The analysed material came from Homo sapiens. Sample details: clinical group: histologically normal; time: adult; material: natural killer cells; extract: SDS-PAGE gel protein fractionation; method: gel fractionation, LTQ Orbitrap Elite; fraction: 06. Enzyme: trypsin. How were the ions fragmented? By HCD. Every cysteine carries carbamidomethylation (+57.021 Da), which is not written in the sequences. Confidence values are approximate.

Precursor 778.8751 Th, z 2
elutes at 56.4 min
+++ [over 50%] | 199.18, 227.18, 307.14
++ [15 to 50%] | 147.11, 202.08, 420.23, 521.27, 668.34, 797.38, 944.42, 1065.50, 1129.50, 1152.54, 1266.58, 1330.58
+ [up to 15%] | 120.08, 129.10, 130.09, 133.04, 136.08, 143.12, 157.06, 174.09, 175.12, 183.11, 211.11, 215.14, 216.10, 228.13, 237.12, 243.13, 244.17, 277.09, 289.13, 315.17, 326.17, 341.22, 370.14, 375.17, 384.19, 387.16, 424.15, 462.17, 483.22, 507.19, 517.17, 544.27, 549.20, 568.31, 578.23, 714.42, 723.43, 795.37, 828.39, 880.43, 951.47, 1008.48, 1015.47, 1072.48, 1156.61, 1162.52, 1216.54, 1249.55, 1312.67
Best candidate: LLNSGGAM(+15.99)EFTICK
Estimated confidence: firm, 99%
PTMs: oxidation on M8; Chemical formula: C66H109N17O22S2; Explained intensity: 82%; Bond coverage: 12 of 13; Source protein: Caspase recruitment domain-containing protein 11 (CARD11, Q9BXL7); Taxon: Homo sapiens
Fragment ions:
  147.11 y1
  307.14 y2
  420.23 y3
  521.27 y4
  668.34 y5
  797.38 y6
  944.42 y7
  1015.47 y8
  1072.48 y9
  1129.50 y10
  1216.54 y11
  1330.58 y12
  227.18 b2
  341.22 b3
  129.10 y1-H2O
  130.09 y1-NH3
  289.13 y2-H2O
  880.43 y7-CH4SO
  951.47 y8-CH4SO
  1008.48 y9-CH4SO
  1065.50 y10-CH4SO
  1152.54 y11-CH4SO
  1266.58 y12-CH4SO
  199.18 a2
  174.09 int(NS-CO)
  202.08 int(NS)
  215.14 int(TI)
  228.13 int(LN)
  277.09 int(M(+15.99)E)
  315.17 int(LNS)
  375.17 int(TIC)
  424.15 int(M(+15.99)EF)
  120.08 imm(F)
  133.04 imm(C(cam))